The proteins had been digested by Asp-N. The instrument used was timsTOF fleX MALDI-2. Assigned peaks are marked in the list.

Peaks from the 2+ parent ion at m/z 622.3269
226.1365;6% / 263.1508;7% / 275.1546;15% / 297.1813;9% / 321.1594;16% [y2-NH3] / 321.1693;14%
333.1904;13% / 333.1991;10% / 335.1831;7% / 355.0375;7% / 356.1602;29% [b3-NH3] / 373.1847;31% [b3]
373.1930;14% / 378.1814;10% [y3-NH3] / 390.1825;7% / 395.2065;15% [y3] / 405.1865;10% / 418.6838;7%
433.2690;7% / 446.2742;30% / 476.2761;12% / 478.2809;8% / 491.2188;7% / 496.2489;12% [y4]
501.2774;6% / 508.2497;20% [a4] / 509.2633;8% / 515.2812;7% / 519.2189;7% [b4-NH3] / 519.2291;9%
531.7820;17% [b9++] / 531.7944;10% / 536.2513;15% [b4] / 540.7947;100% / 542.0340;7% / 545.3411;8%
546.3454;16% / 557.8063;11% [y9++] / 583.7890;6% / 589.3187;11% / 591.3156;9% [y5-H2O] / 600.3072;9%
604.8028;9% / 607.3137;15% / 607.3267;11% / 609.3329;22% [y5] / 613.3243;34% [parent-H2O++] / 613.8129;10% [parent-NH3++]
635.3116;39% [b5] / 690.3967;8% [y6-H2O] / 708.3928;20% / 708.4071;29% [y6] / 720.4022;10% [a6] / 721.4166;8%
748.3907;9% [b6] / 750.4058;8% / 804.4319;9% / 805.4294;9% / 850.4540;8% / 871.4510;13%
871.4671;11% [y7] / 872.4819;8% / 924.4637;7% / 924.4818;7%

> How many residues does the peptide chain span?
Number of residues: 10.

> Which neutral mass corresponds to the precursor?
Subtract 1.00728 from the m/z and multiply the result by 2: 1242.639 Da.

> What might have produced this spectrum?
ESRYVLTGRY
Confidence: 99%

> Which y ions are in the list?
y3, y4, y5, y6, y7 and y9.

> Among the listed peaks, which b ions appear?
b3, b4, b5, b6 and b9.

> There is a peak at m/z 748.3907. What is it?
It is b6 at m/z 748.3907: the first 6 residues (ESRYVL), charge 1+.